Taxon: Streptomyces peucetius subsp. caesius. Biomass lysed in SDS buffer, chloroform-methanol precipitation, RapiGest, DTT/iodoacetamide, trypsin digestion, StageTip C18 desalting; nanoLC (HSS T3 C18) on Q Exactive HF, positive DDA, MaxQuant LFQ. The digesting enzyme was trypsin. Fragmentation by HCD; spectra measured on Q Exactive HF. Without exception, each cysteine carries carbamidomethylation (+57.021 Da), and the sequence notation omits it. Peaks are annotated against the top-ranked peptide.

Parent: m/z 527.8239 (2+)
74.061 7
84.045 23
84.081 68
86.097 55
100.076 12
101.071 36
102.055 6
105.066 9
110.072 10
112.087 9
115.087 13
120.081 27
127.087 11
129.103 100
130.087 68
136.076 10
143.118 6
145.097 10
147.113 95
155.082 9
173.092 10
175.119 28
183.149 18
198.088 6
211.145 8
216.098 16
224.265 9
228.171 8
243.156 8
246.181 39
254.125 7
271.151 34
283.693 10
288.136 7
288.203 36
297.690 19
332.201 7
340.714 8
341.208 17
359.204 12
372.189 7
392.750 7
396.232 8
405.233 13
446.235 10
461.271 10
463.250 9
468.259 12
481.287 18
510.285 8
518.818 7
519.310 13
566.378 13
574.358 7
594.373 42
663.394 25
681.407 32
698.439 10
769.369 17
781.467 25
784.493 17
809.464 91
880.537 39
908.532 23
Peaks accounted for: 147.113 y1; 246.181 y2; 461.271 y4; 574.358 y5; 784.493 y7; 392.750 y7++; 271.151 b3; 481.287 b5; 594.373 b6; 297.690 b6++; 681.407 b7; 341.208 b7++; 809.464 b8; 405.233 b8++; 908.532 b9; 129.103 y1-H2O; 130.087 y1-NH3; 228.171 y2-H2O; 254.125 b3-NH3; 663.394 b7-H2O; 332.201 b7-H2O++; 396.232 b8-H2O++; 243.156 a3; 566.378 a6; 781.467 a8; 880.537 a9; 518.818 p-H2O++; 519.310 p-NH3++; 183.149 int. PL-CO; 198.088 int. SQ-H2O; 211.145 int. PL; 216.098 int. SQ; 84.045 imm. Q-NH3; 84.081 imm. K-NH3; 86.097 imm. L/I; 101.071 imm. Q; 112.087 imm. R-NH3
Putative peptide: GGRPLLSQVK
Certainty: 0.99
Runners-up: none found
Monoisotopic mass: 1053.6295 Da
Intensity explained: 76%
Cleavages seen: 6 of 9
Protein match: TerD family protein (OGH68_08220, A0ABY6I3K0)
Residues whose order the peaks leave open: G1-R3, P4-L5